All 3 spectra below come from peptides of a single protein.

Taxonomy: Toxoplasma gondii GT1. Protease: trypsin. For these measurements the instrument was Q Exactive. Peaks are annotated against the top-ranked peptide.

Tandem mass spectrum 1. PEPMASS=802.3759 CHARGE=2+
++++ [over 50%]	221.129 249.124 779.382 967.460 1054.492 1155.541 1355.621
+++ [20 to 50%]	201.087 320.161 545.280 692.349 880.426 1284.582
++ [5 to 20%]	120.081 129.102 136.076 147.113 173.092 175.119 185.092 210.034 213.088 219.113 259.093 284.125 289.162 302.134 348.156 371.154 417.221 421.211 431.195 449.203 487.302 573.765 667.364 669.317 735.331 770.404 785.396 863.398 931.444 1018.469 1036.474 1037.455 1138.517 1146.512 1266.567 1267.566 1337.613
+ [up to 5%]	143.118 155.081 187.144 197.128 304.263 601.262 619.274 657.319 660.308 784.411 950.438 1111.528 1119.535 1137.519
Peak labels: 175.119: y1, 289.162: y2, 417.221: y3, 545.280: y4, 692.349: y5, 779.382: y6, 880.426: y7, 967.460: y8, 1054.492: y9, 1155.541: y10, 1284.582: y11, 1355.621: y12, 249.124: b2, 320.161: b3, 449.203: b4, 863.398: y7-NH3, 950.438: y8-NH3, 1036.474: y9-H2O, 1137.519: y10-H2O, 1138.517: y10-NH3, 1266.567: y11-H2O, 1267.566: y11-NH3, 1337.613: y12-H2O, 431.195: b4-H2O, 619.274: b6-H2O, 221.129: a2, 421.211: a4, 173.092: internal AE-CO, 201.087: internal AE, 219.113: internal FA, 284.125: internal AET-H2O, 302.134: internal AET, 348.156: internal FAE, 120.081: F immonium
Candidate: TFAETSSTSFQQNR (99%)

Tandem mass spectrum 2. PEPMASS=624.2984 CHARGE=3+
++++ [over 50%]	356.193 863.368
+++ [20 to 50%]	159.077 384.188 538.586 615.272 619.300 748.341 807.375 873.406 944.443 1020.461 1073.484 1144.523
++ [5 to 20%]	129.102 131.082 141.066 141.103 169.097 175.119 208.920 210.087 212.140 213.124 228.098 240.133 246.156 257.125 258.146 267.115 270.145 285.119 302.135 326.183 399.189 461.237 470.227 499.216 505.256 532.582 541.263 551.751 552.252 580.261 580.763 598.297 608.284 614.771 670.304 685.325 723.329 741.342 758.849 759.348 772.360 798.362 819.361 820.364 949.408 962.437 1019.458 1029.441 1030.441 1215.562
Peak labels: 461.237: y4, 598.297: y5, 685.325: y6, 772.360: y7, 873.406: y8, 944.443: y9, 1073.484: y10, 1144.523: y11, 1215.562: y12, 608.284: y12++, 723.329: y14++, 758.849: y15++, 807.375: y16++, 538.586: y16+++, 159.077: b2, 258.146: b3, 798.362: b17++, 129.102: y1-H2O, 141.066: b2-H2O, 240.133: b3-H2O, 131.082: a2, 270.145: internal PAT, 302.135: internal ATE, 399.189: internal PATE, 470.227: internal PATEA, 541.263: internal PATEAA, 759.348: y15++ M+1
Candidate: SAVPATEAAEATSSHGQEK (99%)

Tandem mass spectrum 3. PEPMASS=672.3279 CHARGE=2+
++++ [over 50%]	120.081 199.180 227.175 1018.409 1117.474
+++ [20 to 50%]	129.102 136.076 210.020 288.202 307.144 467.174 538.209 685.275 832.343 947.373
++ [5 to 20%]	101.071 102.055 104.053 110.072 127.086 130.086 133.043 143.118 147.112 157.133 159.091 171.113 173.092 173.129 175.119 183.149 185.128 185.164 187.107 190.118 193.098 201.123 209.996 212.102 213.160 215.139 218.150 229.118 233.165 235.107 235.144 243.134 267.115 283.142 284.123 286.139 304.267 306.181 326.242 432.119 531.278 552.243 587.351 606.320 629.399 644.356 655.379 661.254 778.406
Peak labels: 147.112: y1, 307.144: y2, 467.174: y3, 538.209: y4, 685.275: y5, 832.343: y6, 947.373: y7, 1018.409: y8, 1117.474: y9, 227.175: b2, 326.242: b3, 129.102: y1-H2O, 130.086: y1-NH3, 199.180: a2, 143.118: internal VA-CO, 171.113: internal VA, 185.164: internal LV-CO, 213.160: internal LV, 286.139: internal VAD, 120.081: F immonium, 133.043: C(cam) immonium
Candidate: LLVADFFAC[+57.0215]C[+57.0215]K (99%)

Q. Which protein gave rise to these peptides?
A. Putative replication factor C, subunit 5 (TGGT1_213000, S7VWW6).

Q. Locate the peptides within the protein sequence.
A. TFAETSSTSFQQNR (101-114), SAVPATEAAEATSSHGQEK (120-138), LLVADFFACCK (283-293).

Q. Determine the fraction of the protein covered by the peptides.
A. The coverage comes to 44 of 372 residues, or 12%.